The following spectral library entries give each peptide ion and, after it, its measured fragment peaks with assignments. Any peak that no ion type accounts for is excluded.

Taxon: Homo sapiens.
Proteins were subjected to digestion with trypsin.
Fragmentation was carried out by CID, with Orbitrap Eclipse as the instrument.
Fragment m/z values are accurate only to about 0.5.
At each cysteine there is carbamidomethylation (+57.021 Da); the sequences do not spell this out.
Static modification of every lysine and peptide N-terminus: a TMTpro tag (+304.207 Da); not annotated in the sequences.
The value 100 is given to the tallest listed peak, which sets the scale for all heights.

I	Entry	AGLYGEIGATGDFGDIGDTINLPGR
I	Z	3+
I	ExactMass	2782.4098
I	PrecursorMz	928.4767
#|mz|RA|ion
1|329.21|11|y3
2|442.31|3|y4
3|556.37|5|y5
4|557.34|2|y5 isotope
5|709.48|2|b4
6|770.47|3|y7
7|771.46|1|y7 isotope
8|856.11|2|b15-H2O^2+
9|865.06|2|b15^2+
10|895.51|3|b6
11|896.60|1|b6 isotope
12|942.58|6|y9
13|943.63|3|y9 isotope
14|1008.65|7|b7
15|1058.27|5|b19^2+
16|1105.81|11|b20-H2O^2+
17|1136.68|4|b9
18|1137.79|2|b9 isotope
19|1162.84|2|b21-H2O^2+
20|1171.85|4|b21^2+
21|1219.28|4|b22-H2O^2+
22|1228.42|100|b22^2+
23|1237.68|2|b10
24|1238.71|1|b10 isotope
//
Match probability: 0.99

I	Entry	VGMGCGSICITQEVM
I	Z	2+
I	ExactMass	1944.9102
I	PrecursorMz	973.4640
#|mz|RA|ion
1|404.29|32|b1
2|592.33|15|b3
3|607.33|21|y5
4|649.40|10|b4
5|809.53|17|b5
6|880.46|61|y7
7|881.48|14|y7 isotope
8|1066.54|100|b8
9|1067.56|22|b8 isotope
10|1226.52|18|b9
11|1339.65|79|b10
12|1340.60|23|b10 isotope
13|1354.59|11|y12
14|1440.69|28|b11
15|1441.69|11|b11 isotope
16|1542.65|41|y14
17|1543.64|13|y14 isotope
18|1568.75|12|b12
//
Match probability: 0.99